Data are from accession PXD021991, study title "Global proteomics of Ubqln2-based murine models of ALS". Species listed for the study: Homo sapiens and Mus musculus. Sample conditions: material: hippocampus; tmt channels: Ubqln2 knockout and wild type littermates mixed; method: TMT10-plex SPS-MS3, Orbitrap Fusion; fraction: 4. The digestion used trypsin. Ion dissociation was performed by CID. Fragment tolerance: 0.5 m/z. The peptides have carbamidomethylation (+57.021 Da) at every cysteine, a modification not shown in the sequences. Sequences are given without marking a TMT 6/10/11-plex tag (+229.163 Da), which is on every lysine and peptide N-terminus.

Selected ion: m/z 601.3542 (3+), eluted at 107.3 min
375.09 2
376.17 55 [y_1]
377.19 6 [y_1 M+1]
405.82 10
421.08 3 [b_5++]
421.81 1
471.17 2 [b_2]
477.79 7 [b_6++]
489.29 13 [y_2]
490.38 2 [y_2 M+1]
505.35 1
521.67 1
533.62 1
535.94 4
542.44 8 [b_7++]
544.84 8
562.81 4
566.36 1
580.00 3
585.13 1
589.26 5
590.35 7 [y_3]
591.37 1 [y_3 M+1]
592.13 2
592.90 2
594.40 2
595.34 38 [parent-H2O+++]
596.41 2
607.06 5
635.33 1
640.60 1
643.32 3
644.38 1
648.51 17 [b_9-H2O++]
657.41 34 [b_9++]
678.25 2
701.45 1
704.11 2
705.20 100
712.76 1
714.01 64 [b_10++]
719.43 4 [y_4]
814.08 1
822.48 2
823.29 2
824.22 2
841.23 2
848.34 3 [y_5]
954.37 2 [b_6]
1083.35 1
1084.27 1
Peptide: QIQNQLEETLK, probability 0.99
Theoretical neutral mass: 1801.0351 Da
Matched intensity: 60%
Bonds covered: 7 of 10
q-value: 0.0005
Source protein: BAR/IMD domain-containing adapter protein 2 (Baiap2, Q8BKX1)
Taxon: Mus musculus
Residues the ladder does not order: Q1-I2, Q3-Q5